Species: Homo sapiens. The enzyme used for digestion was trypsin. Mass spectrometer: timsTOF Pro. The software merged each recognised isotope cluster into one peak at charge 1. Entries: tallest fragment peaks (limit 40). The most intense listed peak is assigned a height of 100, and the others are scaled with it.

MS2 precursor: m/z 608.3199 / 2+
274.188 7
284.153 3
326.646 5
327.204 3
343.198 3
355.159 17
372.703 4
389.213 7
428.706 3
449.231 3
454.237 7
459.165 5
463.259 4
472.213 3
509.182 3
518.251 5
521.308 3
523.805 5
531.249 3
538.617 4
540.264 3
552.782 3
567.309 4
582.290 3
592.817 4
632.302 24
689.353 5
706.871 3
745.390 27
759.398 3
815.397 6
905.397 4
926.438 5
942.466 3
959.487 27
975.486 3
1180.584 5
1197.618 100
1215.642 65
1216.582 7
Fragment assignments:
274.188,y2+
389.213,y3+
518.251,y4+
632.302,y5+
745.390,y6+
959.487,y8+
942.466,b8+
355.159,b3-NH3+
454.237,b4-NH3+
567.309,b5-NH3+
1215.642,precursor+
327.204,VLN internal
343.198,KDV internal
Best hit: QKDVLNEDVR (confidence 99%)
PTMs: none
Chemical formula: C50H86N16O19
Error: -0.2 ppm
Explained intensity: 50%
Cleavages seen: 6 of 9
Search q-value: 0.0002
From protein: Rho-associated protein kinase 2 (ROCK2, O75116)
Taxon: Homo sapiens